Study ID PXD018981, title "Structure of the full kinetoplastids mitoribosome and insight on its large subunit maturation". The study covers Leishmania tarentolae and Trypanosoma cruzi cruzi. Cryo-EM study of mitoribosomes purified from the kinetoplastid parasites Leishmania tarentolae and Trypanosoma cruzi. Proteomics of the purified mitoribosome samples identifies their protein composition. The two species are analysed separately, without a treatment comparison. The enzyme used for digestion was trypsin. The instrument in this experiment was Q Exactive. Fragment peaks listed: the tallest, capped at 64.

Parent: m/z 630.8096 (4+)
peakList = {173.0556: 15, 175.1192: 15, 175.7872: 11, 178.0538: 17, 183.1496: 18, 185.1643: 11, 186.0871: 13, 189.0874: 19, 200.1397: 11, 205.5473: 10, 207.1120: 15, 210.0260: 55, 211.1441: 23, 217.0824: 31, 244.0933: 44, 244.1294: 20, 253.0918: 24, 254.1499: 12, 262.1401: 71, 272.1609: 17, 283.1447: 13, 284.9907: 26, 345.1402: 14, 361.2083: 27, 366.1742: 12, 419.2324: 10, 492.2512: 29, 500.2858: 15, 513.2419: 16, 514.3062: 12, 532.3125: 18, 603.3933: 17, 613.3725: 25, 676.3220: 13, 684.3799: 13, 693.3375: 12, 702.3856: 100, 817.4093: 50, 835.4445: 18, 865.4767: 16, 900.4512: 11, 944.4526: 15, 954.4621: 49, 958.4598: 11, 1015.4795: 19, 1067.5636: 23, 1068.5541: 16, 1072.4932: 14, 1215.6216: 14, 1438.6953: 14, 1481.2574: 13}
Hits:
#1 AGDTDSRQQLAYFLHDPLMVDK: 0.99
Modified residues: none | Theoretical neutral mass: 2519.2115 Da | Backbone bonds with an ion: 11 of 21 | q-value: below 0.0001 | Organism: Leishmania tarentolae | Neutral mass: 2519.209 Da | Residues the ladder does not order: A1-D3, D5-L10, A11-F13, D21-K22
Fragment assignments:
702.3856 → y6
262.1401 → y2
817.4093 → y7
954.4621 → y8
244.0933 → b3
217.0824 → internal DT
492.2512 → y4
361.2083 → y3
253.0918 → internal HD
211.1441 → internal PL
1067.5636 → y9
244.1294 → y2-H2O
189.0874 → internal DT-CO
183.1496 → internal PL-CO
513.2419 → internal FLHD
173.0556 → internal GD
1072.4932 → b10
345.1402 → b4
684.3799 → y6-H2O
366.1742 → internal LHD
900.4512 → y15-H2O²⁺
958.4598 → b17²⁺